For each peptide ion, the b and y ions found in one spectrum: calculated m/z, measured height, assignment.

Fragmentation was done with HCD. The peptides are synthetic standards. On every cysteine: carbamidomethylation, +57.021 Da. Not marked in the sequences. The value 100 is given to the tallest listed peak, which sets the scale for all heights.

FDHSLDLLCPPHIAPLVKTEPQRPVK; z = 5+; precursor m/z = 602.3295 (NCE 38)
147.113; 21 (y1) | 167.117; 6 (y4³⁺) | 246.181; 2 (y2) | 263.103; 4 (b2) | 285.168; 2 (y7³⁺) |
343.234; 11 (y3) | 358.156; 10 (b6²⁺) | 362.727; 30 (y6²⁺) | 400.162; 38 (b3) | 414.698; 4 (b7²⁺) |
427.248; 2 (y7²⁺) | 464.617; 4 (y12³⁺) | 477.772; 14 (y8²⁺) | 487.194; 24 (b4) | 488.296; 6 (y13³⁺) |
499.335; 7 (y4) | 541.819; 28 (y9²⁺) | 571.677; 13 (y15³⁺) | 591.354; 10 (y10²⁺) | 600.278; 11 (b5) |
604.028; 11 (y16³⁺) | 627.394; 7 (y5) | 636.379; 25 (y17³⁺) | 647.896; 3 (y11²⁺) | 689.723; 2 (y18³⁺) |
696.422; 19 (y12²⁺) | 715.305; 79 (b6) | 716.838; 4 (b12²⁺) | 724.446; 100 (y6) | 731.941; 17 (y13²⁺) |
773.380; 5 (b13²⁺) | 788.483; 10 (y14²⁺) | 808.898; 3 (b14²⁺) | 828.389; 51 (b7) | 853.489; 29 (y7) |
857.012; 10 (y15²⁺) | 905.539; 8 (y16²⁺) | 941.473; 14 (b8) | 954.065; 13 (y17²⁺) | 954.537; 75 (y8) |
1082.632; 18 (y9) | 1101.503; 3 (b9) | 1181.700; 5 (y10) | 1294.784; 2 (y11) | 1391.837; 14 (y12) |
1462.874; 7 (y13) | 1575.958; 2 (y14)

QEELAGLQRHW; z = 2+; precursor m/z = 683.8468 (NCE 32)
205.097; 79 (y1) | 258.108; 44 (b2) | 342.156; 20 (y2) | 387.151; 33 (b3) | 498.257; 17 (y3) |
581.802; 17 (b10²⁺) | 626.316; 39 (y4) | 796.421; 100 (y6) | 867.458; 88 (y7) | 980.542; 50 (y8) |
1109.585; 27 (y9)

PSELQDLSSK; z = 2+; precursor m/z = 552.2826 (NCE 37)
147.113; 44 (y1) | 185.092; 62 (b2) | 234.145; 53 (y2) | 314.135; 65 (b3) | 321.177; 81 (y3) |
395.719; 2 (y7²⁺) | 427.219; 18 (b4) | 434.261; 68 (y4) | 549.288; 51 (y5) | 670.304; 24 (b6) |
677.346; 42 (y6) | 790.430; 52 (y7) | 919.473; 36 (y8) | 1006.505; 100 (y9)

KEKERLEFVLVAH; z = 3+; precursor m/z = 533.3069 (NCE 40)
156.077; 100 (y1) | 227.114; 34 (y2) | 258.145; 2 (b2) | 326.182; 6 (y3) | 336.195; 1 (b5²⁺) |
386.240; 1 (b3) | 392.737; 1 (b6²⁺) | 439.266; 4 (y4) | 457.259; 3 (b7²⁺) | 530.793; 9 (b8²⁺) |
538.335; 1 (y5) | 542.319; 1 (y9²⁺) | 580.327; 15 (b9²⁺) | 606.840; 1 (y10²⁺) | 636.869; 9 (b10²⁺) |
670.888; 3 (y11²⁺) | 671.383; 2 (b5) | 685.403; 1 (y6) | 686.403; 2 (b11²⁺) | 735.409; 3 (y12²⁺) |
913.510; 2 (b7) | 1060.579; 3 (b8) | 1159.647; 4 (b9) | 1272.731; 3 (b10)

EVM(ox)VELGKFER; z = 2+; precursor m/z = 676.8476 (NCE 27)
175.119; 13 (y1) | 229.118; 12 (b2) | 304.162; 5 (y2) | 376.154; 32 (b3) | 439.740; 4 (y7²⁺) |
451.230; 14 (y3) | 475.222; 7 (b4) | 489.274; 6 (y8²⁺) | 562.792; 68 (y9²⁺) | 579.325; 8 (y4) |
604.265; 8 (b5) | 612.326; 13 (y10²⁺) | 636.346; 100 (y5) | 717.349; 4 (b6) | 749.430; 41 (y6) |
774.370; 1 (b7) | 878.473; 49 (y7) | 902.465; 1 (b8) | 977.541; 37 (y8) | 1049.534; 1 (b9) |
1124.577; 13 (y9) | 1178.576; 2 (b10)

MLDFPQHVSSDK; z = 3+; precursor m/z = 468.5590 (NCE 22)
147.113; 3 (y1) | 245.132; 16 (b2) | 262.140; 1 (y2) | 336.669; 1 (y6²⁺) | 349.172; 1 (y3) |
360.159; 5 (b3) | 400.698; 1 (y7²⁺) | 435.202; 1 (b7²⁺) | 436.204; 3 (y4) | 449.225; 42 (y8²⁺) |
484.737; 1 (b8²⁺) | 507.227; 1 (b4) | 522.759; 26 (y9²⁺) | 528.253; 1 (b9²⁺) | 535.272; 4 (y5) |
571.769; 5 (b10²⁺) | 580.273; 100 (y10²⁺) | 629.282; 1 (b11²⁺) | 636.815; 57 (y11²⁺) | 672.331; 3 (y6) |
800.390; 1 (y7) | 897.442; 9 (y8) | 1044.511; 1 (y9)

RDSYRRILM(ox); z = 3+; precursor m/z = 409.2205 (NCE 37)
166.053; 40 (y1) | 272.135; 100 (b2) | 339.670; 25 (b5²⁺) | 359.167; 48 (b3) | 417.720; 39 (b6²⁺) |
474.262; 10 (b7²⁺) | 477.763; 7 (y7²⁺) | 522.231; 12 (b4) | 530.804; 30 (b8²⁺) | 535.277; 5 (y8²⁺) |
548.323; 4 (y4) | 678.332; 9 (b5)